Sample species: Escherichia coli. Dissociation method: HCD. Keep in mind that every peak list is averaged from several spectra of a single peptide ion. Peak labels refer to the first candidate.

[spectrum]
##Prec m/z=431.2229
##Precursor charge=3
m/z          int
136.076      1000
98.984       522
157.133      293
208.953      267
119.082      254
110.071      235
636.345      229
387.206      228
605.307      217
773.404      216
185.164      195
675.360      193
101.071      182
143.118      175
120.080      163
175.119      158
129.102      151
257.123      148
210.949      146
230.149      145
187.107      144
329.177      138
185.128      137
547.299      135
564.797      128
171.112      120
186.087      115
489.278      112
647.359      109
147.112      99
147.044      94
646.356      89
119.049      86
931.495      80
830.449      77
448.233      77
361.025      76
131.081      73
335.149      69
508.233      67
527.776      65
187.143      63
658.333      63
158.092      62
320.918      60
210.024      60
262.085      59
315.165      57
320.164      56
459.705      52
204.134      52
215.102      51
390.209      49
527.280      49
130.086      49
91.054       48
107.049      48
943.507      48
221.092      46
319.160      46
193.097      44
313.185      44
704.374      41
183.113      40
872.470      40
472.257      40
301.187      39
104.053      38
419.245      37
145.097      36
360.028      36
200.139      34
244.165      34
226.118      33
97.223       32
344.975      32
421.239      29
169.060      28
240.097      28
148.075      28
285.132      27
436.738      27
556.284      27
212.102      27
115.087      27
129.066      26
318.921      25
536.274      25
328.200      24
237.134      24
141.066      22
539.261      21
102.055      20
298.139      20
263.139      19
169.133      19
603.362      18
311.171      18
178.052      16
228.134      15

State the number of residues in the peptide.
Residues: 11.

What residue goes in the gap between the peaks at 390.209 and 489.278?
Between the peaks lies a gap of 99.069, matching valine (V), for which the residue mass is 99.068.

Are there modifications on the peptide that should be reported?
Negative.

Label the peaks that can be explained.
  175.119 y1 +R
  390.209 y3 +NT
  489.278 y4 +V
  636.345 y5 +F
  773.404 y6 +H
  387.206 y6++
  872.470 y7 +V
  436.738 y7++
  943.507 y8 +A
  472.257 y8++
  564.797 y10++ +GQ
  221.092 b2 +YG
  158.092 y1-NH3
  527.280 y9-H2O++
  527.776 y9-NH3++
  556.284 y10-NH3++
  193.097 a2
  257.123 int(GQA)
  315.165 int(VNT)
  101.071 imm. Q
  110.071 imm. H
  120.080 imm. F
  136.076 imm. Y

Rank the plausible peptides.
YGQAVHFVNTR, probability 0.99